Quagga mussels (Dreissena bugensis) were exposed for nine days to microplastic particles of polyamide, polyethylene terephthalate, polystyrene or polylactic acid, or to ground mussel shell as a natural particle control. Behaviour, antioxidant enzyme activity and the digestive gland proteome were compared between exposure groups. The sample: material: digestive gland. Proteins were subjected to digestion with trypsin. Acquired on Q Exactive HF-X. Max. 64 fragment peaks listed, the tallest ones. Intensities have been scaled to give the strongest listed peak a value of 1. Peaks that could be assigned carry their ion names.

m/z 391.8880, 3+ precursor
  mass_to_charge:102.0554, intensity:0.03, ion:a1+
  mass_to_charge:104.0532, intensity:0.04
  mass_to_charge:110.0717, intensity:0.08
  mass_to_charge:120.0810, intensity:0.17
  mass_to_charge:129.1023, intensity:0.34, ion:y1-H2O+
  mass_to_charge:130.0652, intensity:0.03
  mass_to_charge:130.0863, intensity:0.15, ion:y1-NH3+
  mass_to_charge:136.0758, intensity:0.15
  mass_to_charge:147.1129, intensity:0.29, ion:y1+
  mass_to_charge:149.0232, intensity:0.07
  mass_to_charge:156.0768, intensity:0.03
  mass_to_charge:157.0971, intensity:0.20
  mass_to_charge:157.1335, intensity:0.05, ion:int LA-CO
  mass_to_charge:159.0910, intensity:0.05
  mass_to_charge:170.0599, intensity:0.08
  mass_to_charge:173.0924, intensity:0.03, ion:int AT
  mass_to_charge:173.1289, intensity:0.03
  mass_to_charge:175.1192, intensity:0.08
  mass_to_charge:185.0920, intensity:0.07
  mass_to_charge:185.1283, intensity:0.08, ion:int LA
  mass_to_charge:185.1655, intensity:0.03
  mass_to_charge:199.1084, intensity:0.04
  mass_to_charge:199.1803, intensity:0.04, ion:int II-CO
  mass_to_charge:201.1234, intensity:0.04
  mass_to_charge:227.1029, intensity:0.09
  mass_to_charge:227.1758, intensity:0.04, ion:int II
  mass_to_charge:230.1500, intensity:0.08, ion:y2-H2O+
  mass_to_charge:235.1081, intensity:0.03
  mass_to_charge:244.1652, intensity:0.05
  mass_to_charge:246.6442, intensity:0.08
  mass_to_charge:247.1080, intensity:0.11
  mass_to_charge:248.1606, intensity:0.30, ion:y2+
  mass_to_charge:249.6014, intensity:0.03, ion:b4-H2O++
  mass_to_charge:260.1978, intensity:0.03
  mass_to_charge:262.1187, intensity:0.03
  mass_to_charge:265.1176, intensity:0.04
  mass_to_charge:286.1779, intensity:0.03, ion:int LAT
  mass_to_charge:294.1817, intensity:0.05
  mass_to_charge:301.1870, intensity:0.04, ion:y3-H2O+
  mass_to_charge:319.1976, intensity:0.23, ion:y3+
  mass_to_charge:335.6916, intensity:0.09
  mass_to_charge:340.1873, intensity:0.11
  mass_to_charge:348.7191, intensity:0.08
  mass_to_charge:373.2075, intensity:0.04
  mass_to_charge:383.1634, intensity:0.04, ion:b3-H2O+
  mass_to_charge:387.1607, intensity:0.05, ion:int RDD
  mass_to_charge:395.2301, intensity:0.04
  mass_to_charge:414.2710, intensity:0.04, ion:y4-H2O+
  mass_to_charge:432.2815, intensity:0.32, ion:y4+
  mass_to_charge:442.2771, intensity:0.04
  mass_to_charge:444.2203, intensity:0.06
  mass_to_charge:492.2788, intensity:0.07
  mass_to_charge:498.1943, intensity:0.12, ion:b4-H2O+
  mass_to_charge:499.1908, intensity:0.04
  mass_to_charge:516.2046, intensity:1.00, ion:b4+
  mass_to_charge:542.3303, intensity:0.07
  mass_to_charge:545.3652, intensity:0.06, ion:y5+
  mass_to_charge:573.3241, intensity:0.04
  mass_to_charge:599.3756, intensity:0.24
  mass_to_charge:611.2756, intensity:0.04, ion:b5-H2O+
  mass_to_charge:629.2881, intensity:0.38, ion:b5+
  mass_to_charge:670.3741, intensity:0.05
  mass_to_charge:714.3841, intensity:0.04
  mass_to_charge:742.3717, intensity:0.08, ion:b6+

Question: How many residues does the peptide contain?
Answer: The peptide has 10 residues.

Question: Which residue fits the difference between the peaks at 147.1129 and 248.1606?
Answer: Gap: 101.0477 | Match: threonine (T) | Residue mass: 101.0477

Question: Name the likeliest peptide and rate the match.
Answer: ERDDIILATK 0.99

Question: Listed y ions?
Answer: y1, y2, y3, y4 and y5.